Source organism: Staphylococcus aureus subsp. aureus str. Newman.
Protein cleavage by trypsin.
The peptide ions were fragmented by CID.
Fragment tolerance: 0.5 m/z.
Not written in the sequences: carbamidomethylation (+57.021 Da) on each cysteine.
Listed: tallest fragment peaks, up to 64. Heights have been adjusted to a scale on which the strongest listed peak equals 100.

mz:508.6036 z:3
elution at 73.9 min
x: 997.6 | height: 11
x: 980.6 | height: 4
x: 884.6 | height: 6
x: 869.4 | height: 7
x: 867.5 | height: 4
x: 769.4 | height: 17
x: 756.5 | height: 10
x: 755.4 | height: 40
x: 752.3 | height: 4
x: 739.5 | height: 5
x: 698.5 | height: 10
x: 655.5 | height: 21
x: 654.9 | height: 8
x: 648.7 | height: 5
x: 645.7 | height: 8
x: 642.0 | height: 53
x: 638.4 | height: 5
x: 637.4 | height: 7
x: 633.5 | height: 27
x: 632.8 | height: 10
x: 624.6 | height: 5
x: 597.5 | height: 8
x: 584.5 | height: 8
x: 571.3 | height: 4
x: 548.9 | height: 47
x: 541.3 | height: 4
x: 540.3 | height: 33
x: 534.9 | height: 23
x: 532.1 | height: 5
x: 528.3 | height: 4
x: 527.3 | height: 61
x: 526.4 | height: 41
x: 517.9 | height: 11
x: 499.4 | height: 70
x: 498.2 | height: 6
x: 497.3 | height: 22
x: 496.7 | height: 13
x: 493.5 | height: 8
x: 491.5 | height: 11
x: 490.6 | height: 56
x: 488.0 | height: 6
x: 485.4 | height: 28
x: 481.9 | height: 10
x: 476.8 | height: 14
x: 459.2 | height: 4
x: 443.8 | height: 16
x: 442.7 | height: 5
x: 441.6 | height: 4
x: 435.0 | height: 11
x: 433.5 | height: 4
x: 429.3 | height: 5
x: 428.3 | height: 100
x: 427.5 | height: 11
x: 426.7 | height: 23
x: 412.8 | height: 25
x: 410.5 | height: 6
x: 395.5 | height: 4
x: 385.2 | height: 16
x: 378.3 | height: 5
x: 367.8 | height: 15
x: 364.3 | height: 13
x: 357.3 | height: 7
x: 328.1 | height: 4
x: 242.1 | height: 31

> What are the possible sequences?
LYHDLLNQVADSK[+8.0142]
Assignment confidence: secure
Competing matches: none

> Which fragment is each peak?
242.1	y2
328.1	y6(2+)
357.3	y3
378.3	b6(2+)
385.2	y7(2+)
428.3	y4
429.3	y4 13C
499.4	b8(2+)
527.3	y5
528.3	y5 13C
548.9	b9(2+)
584.5	b10(2+)
624.6	y11(2+)
637.4	y6-H2O
642.0	b11(2+)
655.5	y6
755.4	b6
756.5	b6 13C
769.4	y7
869.4	b7
997.6	b8

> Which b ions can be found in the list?
b6, b7, b8, b9, b10 and b11.

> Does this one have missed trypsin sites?
There are none.

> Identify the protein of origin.
Uncharacterized protein (NWMN_2434, A0A0H3KAH3), residues 156 to 168.